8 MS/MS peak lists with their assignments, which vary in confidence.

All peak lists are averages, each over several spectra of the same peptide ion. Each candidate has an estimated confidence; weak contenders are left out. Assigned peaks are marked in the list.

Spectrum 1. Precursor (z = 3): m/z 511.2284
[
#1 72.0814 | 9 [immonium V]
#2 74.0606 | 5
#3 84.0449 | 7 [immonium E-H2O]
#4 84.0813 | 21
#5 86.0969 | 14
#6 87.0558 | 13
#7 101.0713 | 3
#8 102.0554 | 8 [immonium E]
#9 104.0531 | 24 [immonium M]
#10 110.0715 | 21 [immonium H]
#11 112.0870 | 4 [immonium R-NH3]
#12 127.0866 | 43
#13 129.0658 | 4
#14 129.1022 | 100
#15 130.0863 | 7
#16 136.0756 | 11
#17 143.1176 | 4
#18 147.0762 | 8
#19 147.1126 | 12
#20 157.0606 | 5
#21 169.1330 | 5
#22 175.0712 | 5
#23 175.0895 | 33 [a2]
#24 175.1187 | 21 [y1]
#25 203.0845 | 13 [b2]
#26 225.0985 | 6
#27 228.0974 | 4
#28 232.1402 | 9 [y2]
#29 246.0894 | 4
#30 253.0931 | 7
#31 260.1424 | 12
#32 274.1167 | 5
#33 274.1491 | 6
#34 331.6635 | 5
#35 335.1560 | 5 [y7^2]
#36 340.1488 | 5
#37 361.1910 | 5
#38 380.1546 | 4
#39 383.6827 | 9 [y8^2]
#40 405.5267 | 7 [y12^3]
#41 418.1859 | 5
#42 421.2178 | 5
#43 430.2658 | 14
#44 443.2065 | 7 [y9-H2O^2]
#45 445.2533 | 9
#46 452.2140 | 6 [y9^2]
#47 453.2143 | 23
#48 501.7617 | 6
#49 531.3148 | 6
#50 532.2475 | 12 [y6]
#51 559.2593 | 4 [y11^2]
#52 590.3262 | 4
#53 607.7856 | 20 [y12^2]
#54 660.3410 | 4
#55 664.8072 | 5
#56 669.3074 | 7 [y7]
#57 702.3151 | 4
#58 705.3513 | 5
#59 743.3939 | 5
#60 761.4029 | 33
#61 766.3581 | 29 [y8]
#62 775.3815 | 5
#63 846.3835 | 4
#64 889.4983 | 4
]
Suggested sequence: AMN[+0.9840]PVDHPHGGGEGR
Probability correct: 99%
Lower-ranked matches: -

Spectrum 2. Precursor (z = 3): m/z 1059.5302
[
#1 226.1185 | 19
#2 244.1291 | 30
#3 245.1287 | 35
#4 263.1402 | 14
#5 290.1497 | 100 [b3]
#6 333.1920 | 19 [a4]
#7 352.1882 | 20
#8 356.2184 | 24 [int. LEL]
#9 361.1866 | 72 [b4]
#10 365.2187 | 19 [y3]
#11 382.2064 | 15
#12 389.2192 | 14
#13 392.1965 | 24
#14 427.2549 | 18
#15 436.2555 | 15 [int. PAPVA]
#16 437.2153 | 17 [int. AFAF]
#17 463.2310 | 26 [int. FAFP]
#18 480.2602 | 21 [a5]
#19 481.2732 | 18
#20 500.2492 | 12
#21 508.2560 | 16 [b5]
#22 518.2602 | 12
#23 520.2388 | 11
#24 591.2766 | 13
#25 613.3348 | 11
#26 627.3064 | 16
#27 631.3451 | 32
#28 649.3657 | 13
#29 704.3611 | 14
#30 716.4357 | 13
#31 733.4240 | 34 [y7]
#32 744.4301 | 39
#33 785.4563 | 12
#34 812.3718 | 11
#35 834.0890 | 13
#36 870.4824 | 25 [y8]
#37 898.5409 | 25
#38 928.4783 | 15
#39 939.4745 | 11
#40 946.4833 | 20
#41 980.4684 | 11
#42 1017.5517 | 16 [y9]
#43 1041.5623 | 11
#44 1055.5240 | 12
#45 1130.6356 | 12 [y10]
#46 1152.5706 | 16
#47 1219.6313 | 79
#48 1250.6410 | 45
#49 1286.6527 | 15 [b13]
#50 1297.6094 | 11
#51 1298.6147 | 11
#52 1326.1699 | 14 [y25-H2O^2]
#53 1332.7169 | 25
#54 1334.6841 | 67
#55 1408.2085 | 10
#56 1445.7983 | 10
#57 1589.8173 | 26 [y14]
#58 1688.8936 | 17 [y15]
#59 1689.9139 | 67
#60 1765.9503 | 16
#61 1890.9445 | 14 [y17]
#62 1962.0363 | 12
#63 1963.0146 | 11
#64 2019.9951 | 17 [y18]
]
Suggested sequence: AAFAFPAPVAN[+0.9840]VESDVGC[+57.0215]LELFHGPTLAFK
Probability correct: 90%
Lower-ranked matches: -

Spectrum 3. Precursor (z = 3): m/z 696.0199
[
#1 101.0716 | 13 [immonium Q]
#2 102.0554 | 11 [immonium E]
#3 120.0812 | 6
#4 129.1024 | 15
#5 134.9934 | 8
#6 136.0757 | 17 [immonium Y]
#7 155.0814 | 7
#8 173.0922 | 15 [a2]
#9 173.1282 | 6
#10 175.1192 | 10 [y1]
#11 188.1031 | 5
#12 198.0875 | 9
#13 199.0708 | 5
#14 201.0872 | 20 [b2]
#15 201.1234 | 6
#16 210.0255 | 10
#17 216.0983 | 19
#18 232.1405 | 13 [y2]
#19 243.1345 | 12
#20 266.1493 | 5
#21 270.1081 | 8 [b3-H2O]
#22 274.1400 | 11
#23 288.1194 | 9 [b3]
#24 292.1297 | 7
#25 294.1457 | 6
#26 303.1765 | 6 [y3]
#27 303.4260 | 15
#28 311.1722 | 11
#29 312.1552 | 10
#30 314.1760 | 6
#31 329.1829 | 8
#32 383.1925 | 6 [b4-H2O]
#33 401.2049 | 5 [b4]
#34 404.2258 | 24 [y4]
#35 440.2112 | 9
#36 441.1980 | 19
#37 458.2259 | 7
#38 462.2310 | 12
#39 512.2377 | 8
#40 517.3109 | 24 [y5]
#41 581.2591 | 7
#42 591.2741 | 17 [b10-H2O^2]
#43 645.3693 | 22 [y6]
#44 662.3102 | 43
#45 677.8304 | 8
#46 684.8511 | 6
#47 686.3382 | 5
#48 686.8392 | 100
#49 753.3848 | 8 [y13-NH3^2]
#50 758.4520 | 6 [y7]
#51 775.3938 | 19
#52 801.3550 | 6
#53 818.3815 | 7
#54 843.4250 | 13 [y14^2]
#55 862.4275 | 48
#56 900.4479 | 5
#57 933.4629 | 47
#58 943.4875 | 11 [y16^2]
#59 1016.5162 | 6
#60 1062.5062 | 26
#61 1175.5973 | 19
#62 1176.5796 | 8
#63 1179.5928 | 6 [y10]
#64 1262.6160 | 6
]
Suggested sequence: AESLYQSKYEELQITAGR
Probability correct: 99%
Lower-ranked matches: -

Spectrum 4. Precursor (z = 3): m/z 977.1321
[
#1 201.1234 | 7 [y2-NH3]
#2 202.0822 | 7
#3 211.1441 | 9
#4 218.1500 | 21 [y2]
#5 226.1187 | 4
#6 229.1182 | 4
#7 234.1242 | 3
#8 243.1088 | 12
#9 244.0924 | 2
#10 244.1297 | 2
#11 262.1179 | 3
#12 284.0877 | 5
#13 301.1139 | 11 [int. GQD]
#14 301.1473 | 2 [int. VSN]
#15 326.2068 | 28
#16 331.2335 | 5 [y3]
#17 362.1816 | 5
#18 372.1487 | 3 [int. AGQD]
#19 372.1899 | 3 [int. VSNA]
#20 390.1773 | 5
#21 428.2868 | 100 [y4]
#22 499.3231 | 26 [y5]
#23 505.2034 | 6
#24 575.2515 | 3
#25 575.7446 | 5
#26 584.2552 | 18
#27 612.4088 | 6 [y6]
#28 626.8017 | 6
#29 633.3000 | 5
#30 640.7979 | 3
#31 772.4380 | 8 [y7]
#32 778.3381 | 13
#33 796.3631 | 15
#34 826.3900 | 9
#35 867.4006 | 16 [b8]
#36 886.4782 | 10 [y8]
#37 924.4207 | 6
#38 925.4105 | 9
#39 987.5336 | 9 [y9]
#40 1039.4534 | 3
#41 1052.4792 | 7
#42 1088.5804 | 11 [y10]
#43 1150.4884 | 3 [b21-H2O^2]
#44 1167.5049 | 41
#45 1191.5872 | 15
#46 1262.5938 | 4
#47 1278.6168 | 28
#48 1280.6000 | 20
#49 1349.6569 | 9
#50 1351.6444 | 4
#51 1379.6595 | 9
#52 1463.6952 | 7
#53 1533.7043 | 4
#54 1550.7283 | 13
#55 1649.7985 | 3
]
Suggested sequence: ANFDKYAGQDIVSNASC[+57.0215]TTNC[+57.0215]LAPLAK
Probability correct: 90%
Lower-ranked matches: -

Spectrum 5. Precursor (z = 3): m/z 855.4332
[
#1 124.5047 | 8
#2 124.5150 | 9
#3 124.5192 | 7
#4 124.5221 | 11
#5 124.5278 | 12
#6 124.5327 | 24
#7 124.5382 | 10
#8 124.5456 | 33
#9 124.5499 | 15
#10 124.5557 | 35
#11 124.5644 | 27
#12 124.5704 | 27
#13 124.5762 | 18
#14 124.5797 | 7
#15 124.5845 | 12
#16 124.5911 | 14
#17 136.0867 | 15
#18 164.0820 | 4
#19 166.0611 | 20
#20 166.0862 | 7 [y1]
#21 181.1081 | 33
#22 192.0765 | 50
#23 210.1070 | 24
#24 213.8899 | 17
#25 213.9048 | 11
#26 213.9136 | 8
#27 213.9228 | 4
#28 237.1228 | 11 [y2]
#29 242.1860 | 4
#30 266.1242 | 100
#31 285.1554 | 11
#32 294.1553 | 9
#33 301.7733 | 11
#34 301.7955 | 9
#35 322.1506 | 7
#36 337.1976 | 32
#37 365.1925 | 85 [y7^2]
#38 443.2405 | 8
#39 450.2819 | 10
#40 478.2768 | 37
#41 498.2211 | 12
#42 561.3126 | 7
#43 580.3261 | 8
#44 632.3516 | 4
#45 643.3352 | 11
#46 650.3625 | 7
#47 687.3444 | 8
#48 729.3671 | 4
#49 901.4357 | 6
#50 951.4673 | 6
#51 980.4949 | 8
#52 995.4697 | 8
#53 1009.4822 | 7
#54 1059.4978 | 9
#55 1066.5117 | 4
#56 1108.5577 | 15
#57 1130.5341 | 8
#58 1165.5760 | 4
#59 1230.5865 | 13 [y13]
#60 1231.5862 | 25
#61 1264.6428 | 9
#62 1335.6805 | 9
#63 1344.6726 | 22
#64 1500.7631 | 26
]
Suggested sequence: AGLTEEQKAHGVITASAGNHAQGVAF
Probability correct: 60%
Lower-ranked matches: another sequence or form (prob. 40%)

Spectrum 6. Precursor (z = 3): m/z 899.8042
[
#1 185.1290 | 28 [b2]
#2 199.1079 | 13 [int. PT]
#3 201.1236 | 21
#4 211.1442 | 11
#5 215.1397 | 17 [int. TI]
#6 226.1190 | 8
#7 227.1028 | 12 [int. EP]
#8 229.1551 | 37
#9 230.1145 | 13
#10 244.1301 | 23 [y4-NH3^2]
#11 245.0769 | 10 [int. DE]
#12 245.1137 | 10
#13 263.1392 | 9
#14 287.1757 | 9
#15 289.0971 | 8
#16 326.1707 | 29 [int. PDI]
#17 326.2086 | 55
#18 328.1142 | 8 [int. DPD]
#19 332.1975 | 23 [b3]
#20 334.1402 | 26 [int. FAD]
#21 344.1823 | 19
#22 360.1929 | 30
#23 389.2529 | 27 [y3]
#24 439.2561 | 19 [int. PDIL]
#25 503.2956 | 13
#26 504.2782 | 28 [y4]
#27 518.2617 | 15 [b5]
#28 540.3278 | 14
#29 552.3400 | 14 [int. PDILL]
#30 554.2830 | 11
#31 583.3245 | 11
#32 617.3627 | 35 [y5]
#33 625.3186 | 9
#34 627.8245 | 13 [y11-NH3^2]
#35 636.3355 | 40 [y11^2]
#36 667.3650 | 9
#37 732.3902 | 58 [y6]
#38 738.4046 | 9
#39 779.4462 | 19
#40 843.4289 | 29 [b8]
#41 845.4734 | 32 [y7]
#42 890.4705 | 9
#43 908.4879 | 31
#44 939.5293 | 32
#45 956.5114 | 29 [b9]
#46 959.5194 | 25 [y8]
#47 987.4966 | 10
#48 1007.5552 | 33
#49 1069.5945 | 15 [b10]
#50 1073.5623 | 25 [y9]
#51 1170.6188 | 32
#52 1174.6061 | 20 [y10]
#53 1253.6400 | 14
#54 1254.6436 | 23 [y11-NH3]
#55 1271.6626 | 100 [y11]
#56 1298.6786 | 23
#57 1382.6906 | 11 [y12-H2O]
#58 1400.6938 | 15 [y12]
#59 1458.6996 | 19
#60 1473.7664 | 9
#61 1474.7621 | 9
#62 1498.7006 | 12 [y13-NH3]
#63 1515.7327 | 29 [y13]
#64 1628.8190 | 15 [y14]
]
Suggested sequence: ALFADPDILLLDEPTNNLDIDTIR
Probability correct: 99%
Lower-ranked matches: -

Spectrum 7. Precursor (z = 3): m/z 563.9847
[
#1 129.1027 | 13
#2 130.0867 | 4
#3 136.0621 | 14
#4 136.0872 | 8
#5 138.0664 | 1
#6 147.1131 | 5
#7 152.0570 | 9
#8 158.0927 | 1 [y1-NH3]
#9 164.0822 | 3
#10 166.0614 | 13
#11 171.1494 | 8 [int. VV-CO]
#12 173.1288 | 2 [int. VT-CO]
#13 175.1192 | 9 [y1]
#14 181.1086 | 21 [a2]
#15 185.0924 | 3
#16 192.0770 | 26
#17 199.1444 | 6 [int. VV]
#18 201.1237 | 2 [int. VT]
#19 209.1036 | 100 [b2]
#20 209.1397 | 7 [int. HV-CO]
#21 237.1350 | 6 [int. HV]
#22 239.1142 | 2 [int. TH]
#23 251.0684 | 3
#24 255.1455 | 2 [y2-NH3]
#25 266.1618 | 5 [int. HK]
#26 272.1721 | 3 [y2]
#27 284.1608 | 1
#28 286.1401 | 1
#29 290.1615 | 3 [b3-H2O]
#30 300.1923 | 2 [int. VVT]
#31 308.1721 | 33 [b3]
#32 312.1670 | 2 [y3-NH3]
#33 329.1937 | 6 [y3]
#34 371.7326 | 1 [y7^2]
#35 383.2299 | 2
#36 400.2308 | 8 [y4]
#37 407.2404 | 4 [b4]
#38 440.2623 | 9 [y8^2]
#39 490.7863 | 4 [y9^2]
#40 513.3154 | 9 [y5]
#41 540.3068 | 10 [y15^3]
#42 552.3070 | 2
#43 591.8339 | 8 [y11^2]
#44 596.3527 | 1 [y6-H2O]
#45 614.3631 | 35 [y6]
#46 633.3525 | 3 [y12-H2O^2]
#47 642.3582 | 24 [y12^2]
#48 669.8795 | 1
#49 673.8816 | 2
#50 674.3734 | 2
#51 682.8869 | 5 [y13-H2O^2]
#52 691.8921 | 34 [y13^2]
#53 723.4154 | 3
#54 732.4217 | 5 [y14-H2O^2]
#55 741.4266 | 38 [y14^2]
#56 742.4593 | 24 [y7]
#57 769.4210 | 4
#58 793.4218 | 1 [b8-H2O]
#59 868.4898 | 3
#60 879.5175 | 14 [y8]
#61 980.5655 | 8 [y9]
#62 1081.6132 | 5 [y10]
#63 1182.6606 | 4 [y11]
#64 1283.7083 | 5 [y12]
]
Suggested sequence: AHVVTTTTHKTLAGPR
Probability correct: 99%
Lower-ranked matches: -

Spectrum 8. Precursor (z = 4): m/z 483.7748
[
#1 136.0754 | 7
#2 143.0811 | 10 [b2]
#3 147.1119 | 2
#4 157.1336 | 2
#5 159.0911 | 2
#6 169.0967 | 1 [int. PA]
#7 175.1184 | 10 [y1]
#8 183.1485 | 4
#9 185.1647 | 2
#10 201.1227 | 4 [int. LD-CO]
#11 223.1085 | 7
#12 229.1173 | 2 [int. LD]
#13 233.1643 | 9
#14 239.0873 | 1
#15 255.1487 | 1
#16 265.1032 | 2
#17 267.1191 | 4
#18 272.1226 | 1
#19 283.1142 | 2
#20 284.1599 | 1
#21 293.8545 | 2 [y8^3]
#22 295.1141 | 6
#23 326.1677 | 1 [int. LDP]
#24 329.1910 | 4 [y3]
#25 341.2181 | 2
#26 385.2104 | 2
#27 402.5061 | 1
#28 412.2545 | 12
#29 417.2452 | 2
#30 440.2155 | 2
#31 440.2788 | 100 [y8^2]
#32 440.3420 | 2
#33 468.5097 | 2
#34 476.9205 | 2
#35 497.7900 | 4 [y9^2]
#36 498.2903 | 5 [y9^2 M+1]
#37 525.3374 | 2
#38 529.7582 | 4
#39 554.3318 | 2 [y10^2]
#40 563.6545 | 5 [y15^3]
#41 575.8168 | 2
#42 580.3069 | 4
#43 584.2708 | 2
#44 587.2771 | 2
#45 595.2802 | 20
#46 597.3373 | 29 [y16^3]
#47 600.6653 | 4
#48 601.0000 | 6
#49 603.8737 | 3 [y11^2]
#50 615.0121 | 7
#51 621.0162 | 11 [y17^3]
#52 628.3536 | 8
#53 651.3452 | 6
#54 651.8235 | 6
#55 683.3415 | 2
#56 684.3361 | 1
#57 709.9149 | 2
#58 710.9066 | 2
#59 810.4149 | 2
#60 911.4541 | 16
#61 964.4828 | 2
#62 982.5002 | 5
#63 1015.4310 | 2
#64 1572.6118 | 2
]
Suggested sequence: AATNRPDVLDPALLRPGR
Probability correct: 99%
Lower-ranked matches: -

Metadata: The sample was obtained from Escherichia coli. Acquired with HCD fragmentation.